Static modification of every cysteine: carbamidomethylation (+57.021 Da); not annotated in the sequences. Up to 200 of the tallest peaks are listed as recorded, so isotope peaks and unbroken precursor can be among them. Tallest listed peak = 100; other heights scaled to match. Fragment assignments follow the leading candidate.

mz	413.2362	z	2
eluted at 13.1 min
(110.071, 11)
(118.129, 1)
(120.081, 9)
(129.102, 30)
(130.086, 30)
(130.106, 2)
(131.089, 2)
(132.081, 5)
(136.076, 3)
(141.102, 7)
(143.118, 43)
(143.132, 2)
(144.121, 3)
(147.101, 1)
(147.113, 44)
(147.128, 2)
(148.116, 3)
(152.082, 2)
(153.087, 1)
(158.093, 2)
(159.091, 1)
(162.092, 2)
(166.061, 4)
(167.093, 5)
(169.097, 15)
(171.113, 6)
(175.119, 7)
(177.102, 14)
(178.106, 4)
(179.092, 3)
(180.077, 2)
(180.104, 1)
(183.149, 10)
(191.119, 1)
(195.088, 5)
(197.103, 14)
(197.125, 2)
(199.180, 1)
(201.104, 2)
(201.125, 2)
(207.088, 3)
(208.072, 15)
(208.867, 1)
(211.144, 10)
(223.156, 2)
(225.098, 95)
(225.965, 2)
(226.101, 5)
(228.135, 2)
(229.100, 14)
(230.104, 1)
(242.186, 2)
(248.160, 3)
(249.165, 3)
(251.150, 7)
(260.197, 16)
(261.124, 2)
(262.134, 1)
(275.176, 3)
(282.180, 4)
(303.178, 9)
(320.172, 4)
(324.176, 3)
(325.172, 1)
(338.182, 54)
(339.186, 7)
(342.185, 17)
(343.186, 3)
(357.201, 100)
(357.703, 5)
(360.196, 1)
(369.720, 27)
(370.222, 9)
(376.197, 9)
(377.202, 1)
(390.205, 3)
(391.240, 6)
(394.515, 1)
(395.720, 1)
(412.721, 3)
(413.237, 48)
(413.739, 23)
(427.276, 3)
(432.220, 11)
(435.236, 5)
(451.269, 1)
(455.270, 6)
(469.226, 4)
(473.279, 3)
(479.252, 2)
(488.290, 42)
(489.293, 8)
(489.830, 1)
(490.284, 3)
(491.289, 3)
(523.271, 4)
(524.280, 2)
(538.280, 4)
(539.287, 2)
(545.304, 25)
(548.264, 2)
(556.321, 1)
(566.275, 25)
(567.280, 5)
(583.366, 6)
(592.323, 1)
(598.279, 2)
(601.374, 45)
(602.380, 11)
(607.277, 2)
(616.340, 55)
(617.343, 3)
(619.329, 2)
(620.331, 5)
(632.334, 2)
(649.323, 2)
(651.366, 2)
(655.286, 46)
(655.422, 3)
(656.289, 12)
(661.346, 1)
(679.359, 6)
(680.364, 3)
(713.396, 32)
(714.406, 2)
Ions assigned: H immonium = 110.07 | y1-H2O = 129.10 | y1-NH3 = 130.09 | y1-H2O M+1 = 130.11 | y1-NH3 M+1 = 131.09 | y1 = 147.11 | y1 M+1 = 148.12 | internal-LP-CO = 183.15 | a2 = 197.10 | internal-PM-CO = 201.10 | b2-H2O = 207.09 | internal-LP = 211.14 | internal-HL-CO = 223.16 | b2 = 225.10 | b2 M+1 = 226.10 | internal-PM = 229.10 | internal-PM M+1 = 230.10 | y2-H2O = 242.19 | internal-HL = 251.15 | y2 = 260.20 | b3-H2O = 320.17 | b3 = 338.18 | b3 M+1 = 339.19 | internal-LPM = 342.19 | internal-LPM M+1 = 343.19 | y6^2 = 369.72 | y6^2 M+1 = 370.22 | y3 = 391.24 | precursor^2 = 413.24 | precursor^2 M+1 = 413.74 | b4 = 435.24 | internal-LPMI = 455.27 | y4 = 488.29 | y4 M+1 = 489.29 | a5 = 538.28 | a5 M+1 = 539.29 | b5-H2O = 548.26 | b5 = 566.28 | b5 M+1 = 567.28 | y5 = 601.37 | y5 M+1 = 602.38 | a6 = 651.37 | b6-H2O = 661.35 | b6 = 679.36 | b6 M+1 = 680.36
Leading candidate: SHLPMIK - confident, 99%
PTMs: none | Error: +0.0 ppm | Share of listed intensity explained: 54% | Order not shown by the fragments: none

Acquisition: The biological material was derived from Scophthalmus maximus. Conditions of this sample: material: liver lipid droplets; time: 48 hours post-injection; treatment: PBS injection (control). Digestion of the proteins employed trypsin. Setup: Q Exactive HF, HCD.